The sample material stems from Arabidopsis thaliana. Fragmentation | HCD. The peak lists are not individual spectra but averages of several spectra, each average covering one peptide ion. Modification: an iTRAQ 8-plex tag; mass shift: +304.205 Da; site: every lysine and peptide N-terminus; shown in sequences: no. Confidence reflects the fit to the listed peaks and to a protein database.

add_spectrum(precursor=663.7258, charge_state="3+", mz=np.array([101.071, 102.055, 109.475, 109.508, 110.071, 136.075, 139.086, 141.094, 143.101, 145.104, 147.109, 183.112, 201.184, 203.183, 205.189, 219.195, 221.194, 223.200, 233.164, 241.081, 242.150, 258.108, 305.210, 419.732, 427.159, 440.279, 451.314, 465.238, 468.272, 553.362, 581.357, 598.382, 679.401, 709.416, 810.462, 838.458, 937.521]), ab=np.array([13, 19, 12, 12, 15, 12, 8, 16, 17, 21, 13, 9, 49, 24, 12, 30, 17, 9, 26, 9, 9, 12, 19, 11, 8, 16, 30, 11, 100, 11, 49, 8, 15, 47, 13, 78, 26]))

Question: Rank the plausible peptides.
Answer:
- YLQEVLFLNNK (confidence 0.99)

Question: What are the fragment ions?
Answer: 451.314 is y1, 679.401 is y3, 468.272 is b1, 581.357 is b2, 709.416 is b3, 838.458 is b4, 937.521 is b5, 440.279 is a1, 553.362 is a2, 810.462 is a4, 242.150 is internal LQ, 258.108 is internal QE, 101.071 is imm Q, 102.055 is imm E, 136.075 is imm Y, 305.210 is tag ion

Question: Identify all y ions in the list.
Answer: y1 and y3.